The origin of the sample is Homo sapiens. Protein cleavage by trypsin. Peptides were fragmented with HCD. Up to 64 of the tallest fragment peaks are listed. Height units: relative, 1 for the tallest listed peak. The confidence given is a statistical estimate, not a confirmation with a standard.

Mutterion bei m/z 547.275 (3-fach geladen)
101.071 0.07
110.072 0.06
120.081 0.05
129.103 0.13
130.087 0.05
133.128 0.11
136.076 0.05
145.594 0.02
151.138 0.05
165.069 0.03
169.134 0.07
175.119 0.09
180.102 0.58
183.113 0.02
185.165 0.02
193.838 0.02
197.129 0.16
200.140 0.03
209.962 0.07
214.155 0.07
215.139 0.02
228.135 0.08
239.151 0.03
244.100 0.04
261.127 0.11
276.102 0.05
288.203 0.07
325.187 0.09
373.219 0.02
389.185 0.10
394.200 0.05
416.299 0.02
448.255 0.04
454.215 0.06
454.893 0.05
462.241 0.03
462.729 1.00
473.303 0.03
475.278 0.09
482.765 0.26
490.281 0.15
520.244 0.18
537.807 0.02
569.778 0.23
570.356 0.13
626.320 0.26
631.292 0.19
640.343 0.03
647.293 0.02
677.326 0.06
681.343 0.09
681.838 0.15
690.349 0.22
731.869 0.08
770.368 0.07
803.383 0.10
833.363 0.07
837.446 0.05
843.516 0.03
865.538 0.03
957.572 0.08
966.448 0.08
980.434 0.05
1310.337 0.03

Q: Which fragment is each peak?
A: y1 +R = 175.119; y9 = 631.292; y10++ +R = 394.200; y11++ +H = 462.729; y12++ +D = 520.244; y13++ +V = 569.778; y14++ +L = 626.320; y15++ +Q = 690.349; b2 +LM(ox) = 261.127; b3 +Q = 389.185; y10-NH3 = 770.368; y11-NH3++ = 454.215; y15-H2O++ = 681.343; y15-NH3++ = 681.838; b2-CH4SO = 197.129; b3-CH4SO = 325.187; int M(ox)Q = 276.102; imm. Q = 101.071; imm. H = 110.072

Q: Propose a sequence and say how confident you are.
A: LM(ox)QLVDHRGGGGGGGGR
ID confidence: almost certain